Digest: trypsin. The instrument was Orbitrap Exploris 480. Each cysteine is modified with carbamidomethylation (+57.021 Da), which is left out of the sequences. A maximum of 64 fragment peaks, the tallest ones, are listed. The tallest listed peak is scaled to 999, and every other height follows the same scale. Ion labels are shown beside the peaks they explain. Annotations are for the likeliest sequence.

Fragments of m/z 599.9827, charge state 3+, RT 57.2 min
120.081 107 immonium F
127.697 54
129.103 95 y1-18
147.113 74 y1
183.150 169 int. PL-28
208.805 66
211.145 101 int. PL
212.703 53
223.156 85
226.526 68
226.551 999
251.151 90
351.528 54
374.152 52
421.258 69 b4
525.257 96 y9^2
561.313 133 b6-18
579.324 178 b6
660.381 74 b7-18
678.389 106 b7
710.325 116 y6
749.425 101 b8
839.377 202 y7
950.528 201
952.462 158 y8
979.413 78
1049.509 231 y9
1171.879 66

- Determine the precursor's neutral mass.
  A neutral mass of 1796.926 Da follows from (m/z − 1.00728) × 3.

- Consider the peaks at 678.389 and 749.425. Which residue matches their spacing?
  For a gap of 71.036, the match is alanine (A), with residue mass 71.037.

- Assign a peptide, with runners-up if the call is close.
  HALVASVAPLEFCQGAK (99%)

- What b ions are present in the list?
  b4, b6, b7 and b8.

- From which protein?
  Uncharacterized protein (FOMPIDRAFT_63286, S8EGC0, Fomitopsis schrenkii), residues 294 to 310.

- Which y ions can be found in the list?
  y1, y6, y7, y8 and y9.